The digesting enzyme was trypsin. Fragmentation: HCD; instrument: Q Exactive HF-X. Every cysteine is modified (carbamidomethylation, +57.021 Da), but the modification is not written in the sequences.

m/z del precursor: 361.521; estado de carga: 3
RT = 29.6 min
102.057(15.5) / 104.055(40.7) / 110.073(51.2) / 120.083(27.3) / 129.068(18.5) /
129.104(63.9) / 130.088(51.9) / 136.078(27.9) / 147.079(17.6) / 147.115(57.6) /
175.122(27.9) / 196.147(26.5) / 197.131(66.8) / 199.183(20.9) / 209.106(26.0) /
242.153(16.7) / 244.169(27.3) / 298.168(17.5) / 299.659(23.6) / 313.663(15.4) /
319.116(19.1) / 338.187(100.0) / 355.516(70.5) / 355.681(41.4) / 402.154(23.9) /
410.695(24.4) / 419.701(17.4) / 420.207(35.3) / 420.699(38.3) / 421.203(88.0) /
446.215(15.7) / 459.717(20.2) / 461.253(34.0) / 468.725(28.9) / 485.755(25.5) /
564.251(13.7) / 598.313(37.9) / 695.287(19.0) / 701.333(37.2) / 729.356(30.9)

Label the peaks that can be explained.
{"147.115": "y1", "298.168": "y4 2+", "355.681": "y5 2+", "421.203": "y6 2+", "242.153": "b2", "468.725": "b7 2+", "129.104": "y1-H2O", "130.088": "y1-NH3", "313.663": "b5-H2O 2+", "459.717": "b7-H2O 2+", "355.516": "precursor-H2O 3+", "564.251": "DRYE internal", "102.057": "Imm-E", "104.055": "Imm-M", "136.078": "Imm-Y"}

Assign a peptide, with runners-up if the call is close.
QLMDRYEK
Confidence in the match: 99%

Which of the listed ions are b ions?
b2 and b7.

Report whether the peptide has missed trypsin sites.
Missed cleavages: 1; C-terminal to R5.

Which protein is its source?
UTP--glucose-1-phosphate uridylyltransferase (galU, A0AAW9JYN3, Carnobacterium maltaromaticum), residues 143 to 150.

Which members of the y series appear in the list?
y1, y4, y5 and y6.